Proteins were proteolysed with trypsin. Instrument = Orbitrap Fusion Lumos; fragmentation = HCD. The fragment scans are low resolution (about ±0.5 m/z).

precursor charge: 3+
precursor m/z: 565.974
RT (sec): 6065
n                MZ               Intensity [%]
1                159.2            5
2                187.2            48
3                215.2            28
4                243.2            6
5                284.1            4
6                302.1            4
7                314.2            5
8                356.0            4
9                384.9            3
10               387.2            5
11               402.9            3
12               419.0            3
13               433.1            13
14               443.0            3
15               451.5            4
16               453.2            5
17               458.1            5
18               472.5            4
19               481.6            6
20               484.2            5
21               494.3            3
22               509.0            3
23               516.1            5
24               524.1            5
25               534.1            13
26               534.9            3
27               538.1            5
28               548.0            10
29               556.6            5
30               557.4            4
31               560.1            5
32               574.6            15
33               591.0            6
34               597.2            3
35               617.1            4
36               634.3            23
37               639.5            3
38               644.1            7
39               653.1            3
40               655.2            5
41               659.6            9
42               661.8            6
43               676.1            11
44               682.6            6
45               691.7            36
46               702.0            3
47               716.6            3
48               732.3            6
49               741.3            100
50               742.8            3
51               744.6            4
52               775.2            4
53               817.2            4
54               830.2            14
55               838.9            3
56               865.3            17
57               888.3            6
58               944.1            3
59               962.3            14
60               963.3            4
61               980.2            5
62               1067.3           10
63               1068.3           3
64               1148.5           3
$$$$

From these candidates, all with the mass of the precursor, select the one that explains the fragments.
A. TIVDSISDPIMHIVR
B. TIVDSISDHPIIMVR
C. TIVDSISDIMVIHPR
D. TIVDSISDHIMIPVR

Choice A, TIVDSISDPIMHIVR. Ion types: b and y; matched: 17 for A, 14 for B, 14 for C and 14 for D.

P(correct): 99%
Fragment annotation: 741.3 y13(2+) | 187.2 a2 | 691.7 y12(2+) | 215.2 b2 or b4(2+) | 634.3 y11(2+) | 865.3 y7 | 962.3 y8-H2O | 433.1 y7(2+) | 534.1 y9(2+) | 1067.3 y9 | 980.2 y8 | 516.1 b5 | 524.1 y4 | 387.2 y3 | 963.3 y8-H2O isotope | 1068.3 y9 isotope